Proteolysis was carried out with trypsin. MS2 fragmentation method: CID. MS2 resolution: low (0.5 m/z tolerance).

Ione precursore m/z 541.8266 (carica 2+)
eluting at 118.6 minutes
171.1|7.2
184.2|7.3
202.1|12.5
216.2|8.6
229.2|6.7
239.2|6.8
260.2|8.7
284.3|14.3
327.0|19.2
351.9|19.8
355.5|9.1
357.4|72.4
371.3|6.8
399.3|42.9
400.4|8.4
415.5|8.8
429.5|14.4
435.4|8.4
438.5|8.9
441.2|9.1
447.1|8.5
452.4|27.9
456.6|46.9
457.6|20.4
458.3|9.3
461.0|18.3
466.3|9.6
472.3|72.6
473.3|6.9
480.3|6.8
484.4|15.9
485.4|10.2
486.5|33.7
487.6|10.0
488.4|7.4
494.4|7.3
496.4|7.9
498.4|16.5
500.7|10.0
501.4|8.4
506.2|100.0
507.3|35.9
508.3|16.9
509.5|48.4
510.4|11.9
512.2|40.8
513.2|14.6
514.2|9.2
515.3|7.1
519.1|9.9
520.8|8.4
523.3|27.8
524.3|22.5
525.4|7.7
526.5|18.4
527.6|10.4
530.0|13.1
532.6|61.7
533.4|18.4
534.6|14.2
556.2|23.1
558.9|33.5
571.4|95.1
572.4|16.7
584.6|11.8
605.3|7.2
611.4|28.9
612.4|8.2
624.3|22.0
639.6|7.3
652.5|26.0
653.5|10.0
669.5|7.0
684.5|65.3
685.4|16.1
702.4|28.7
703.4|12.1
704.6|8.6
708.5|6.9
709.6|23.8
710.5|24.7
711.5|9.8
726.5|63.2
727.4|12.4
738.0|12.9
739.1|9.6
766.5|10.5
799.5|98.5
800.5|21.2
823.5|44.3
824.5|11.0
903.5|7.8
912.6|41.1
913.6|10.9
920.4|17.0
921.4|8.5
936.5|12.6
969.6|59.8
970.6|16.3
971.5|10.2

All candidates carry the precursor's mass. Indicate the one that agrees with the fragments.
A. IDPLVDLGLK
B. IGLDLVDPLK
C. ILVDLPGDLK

Pick B, IGLDLVDPLK. Number of matched b and y ions: 8 for A, 18 for B and 7 for C.

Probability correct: 99%
Fragment annotation: 799.5 -> y7; 571.4 -> y5; 472.3 -> y4; 357.4 -> y3; 684.5 -> y6; 726.5 -> b7; 532.6 -> prec-H2O²⁺; 969.6 -> y9; 823.5 -> b8; 399.3 -> b4; 912.6 -> y8; 512.2 -> b5; 611.4 -> b6; 800.5 -> y7 13C; 572.4 -> y5 13C; 970.6 -> y9 13C; 685.4 -> y6 13C; 513.2 -> b5 13C; 284.3 -> b3; 936.5 -> b9; 727.4 -> b7 13C; 824.5 -> b8 13C; 913.6 -> y8 13C; 260.2 -> y2; 612.4 -> b6 13C; 494.4 -> b5-H2O; 171.1 -> b2; 708.5 -> b7-H2O; 473.3 -> y4 13C; 371.3 -> a4